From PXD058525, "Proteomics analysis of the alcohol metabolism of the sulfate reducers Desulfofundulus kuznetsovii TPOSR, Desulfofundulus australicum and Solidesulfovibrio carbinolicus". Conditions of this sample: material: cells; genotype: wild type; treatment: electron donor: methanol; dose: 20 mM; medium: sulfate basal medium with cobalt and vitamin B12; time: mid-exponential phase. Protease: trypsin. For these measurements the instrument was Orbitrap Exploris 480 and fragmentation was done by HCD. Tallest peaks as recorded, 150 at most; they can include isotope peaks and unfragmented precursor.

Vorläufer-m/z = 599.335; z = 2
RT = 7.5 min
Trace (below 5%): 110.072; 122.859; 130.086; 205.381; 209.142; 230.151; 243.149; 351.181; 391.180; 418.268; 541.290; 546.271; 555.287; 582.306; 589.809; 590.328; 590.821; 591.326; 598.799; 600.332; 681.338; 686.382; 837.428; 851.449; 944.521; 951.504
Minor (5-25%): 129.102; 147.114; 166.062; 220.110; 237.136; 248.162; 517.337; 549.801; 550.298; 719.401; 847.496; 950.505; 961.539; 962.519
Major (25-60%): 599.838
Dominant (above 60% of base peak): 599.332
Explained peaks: [(147.114, "y1 +K"), (248.162, "y2 +T"), (418.268, "y4 +GI"), (517.337, "y5 +V"), (719.401, "y7 +SD"), (847.496, "y8 +K"), (961.539, "y9 +N"), (549.801, "y10++ +H"), (237.136, "b2 +VH"), (351.181, "b3 +N"), (681.338, "b6 +KSD"), (837.428, "b8 +VG"), (950.505, "b9 +I"), (129.102, "y1-H2O"), (130.086, "y1-NH3"), (230.151, "y2-H2O"), (944.521, "y9-NH3"), (541.290, "y10-NH3++"), (209.142, "a2"), (590.328, "p-H2O++"), (590.821, "p-NH3++"), (599.332, "p++"), (243.149, "internal-NK"), (110.072, "imm(H)"), (591.326, "p-NH3++ isotope"), (599.838, "p++ isotope"), (951.504, "b9 isotope")]
Ranking: {"VHNKSDVGITK": "almost certain, 99%"}
Mods: none | Formula: C51H88N16O17 | Monoisotopic mass: 1196.6513 Da | Share of listed intensity explained: 84% | Cleavages seen: 9 of 10 | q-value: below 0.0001 | Observed mass: 1196.655 Da | Order not shown by the fragments: S5-D6